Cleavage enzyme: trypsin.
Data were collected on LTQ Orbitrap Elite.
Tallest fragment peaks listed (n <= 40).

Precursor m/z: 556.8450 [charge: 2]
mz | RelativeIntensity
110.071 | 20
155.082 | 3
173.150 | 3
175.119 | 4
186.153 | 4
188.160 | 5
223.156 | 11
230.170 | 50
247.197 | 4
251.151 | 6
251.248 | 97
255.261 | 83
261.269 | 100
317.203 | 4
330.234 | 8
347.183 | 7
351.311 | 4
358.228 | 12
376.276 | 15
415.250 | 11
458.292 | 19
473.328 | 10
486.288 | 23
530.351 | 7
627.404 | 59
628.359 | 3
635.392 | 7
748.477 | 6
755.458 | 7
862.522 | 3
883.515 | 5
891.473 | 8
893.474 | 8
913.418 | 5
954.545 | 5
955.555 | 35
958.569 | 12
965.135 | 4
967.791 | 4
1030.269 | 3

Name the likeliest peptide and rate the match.
[+229.1629]-QGAPGPK[+229.1629]
Assignment confidence: 0.99

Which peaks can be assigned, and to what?
| m/z | ion |
|---|---|
| 376.28 | y1 |
| 473.33 | y2 |
| 530.35 | y3 |
| 627.40 | y4 |
| 755.46 | y6 |
| 358.23 | b1 |
| 415.25 | b2 |
| 486.29 | b3 |
| 330.23 | a1 |
| 458.29 | a3 |
| 230.17 | intact tag |

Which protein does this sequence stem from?
Collagen, type IV, alpha (MGAL_10B056450, A0A8B6EZ83), residues 89 to 95.